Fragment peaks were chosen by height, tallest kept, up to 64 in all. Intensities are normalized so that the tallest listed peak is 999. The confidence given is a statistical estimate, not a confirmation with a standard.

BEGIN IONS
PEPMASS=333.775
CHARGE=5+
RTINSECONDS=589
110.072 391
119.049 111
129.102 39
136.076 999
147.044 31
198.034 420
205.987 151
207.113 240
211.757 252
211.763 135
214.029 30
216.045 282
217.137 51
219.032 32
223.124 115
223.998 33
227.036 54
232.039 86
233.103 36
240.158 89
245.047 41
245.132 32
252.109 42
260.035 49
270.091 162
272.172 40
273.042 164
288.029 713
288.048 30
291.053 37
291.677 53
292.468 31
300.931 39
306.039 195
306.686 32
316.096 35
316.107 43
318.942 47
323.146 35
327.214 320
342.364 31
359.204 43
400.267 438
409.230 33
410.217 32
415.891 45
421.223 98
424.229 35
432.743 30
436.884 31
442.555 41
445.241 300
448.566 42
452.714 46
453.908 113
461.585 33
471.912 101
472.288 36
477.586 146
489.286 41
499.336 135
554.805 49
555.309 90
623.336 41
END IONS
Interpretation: AYANHMINNHVPRK [0.99]
Molecular formula: C72H113N25O19S; Calculated mass: 1663.8365 Da; Intensity explained: 36%; Source protein: Pogo transposable element with ZNF domain (POGZ, Q7Z3K3)
Explained peaks: 110.072 is imm(H); 129.102 is y1-H2O; 136.076 is imm(Y); 207.113 is a2; 323.146 is internal ANH; 400.267 is y3; 415.891 is y10^3+; 424.229 is y7-NH3^2+; 432.743 is y7^2+; 453.908 is y11^3+; 477.586 is y12^3+; 489.286 is y8^2+; 499.336 is y4; 554.805 is y9^2+; 623.336 is y10^2+

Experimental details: The sample is from Homo sapiens. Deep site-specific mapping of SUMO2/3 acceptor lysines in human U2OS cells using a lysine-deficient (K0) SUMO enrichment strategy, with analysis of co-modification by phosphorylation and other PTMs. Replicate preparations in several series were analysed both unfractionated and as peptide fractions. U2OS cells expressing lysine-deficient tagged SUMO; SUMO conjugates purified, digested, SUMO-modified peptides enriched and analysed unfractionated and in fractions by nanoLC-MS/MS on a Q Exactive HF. The sample: strain: U2OS; material: cells; method: Q Exactive HF; fraction: F6. Cleaved with trypsin. Acquired with HCD fragmentation.